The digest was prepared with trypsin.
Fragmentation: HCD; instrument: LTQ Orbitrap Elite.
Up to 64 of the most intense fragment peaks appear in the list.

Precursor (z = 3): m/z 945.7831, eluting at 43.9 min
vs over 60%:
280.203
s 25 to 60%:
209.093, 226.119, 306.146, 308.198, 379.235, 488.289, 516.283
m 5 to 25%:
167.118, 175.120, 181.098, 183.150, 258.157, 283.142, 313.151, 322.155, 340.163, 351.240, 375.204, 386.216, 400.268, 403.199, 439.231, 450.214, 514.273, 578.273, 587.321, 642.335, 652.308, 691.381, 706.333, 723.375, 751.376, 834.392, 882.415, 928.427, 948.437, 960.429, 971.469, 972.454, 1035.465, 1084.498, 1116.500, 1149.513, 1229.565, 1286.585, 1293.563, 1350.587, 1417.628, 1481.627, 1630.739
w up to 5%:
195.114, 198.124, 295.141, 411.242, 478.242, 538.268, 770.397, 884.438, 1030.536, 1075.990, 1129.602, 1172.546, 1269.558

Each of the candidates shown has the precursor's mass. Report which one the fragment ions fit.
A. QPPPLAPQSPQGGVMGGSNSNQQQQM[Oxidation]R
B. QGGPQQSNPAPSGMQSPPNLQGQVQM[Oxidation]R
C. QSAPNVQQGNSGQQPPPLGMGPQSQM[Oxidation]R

QPPPLAPQSPQGGVMGGSNSNQQQQM[Oxidation]R, labeled A. Ion types: b and y; matched: 15 for A, 7 for B and 5 for C.

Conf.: near certain
Peak labels:
internal PPLA: 379.235
internal PPL: 308.198
b5-NH3: 516.283
b3-NH3: 306.146
b2-NH3: 209.093
b2: 226.119
internal PQS: 313.151
y12-CH4SO: 1286.585
y12: 1350.587
b6-NH3: 587.321
y13-CH4SO: 1417.628
y4: 578.273
y1: 175.120
b4-NH3: 403.199
y3: 450.214
y13: 1481.627
y5: 706.333
y2: 322.155
y21-CH4SO²⁺: 1084.498
y3-CH4SO: 386.216
y5-CH4SO: 642.335
y18-CH4SO²⁺: 928.427
y4-CH4SO: 514.273
internal PQGGV: 439.231
internal PQG: 283.142
y21²⁺: 1116.500
y18²⁺: 960.429
y8: 1035.465
y8-CH4SO: 971.469
y11-CH4SO: 1229.565
y7: 948.437
y6: 834.392
y11: 1293.563
internal PQGG: 340.163
y2-CH4SO: 258.157
y16-CH4SO: 1630.739
y9: 1149.513
internal PQS-H2O: 295.141
y7-CH4SO: 884.438
internal PQSPQ: 538.268
y10-CH4SO: 1172.546
a2: 198.124
y6-CH4SO: 770.397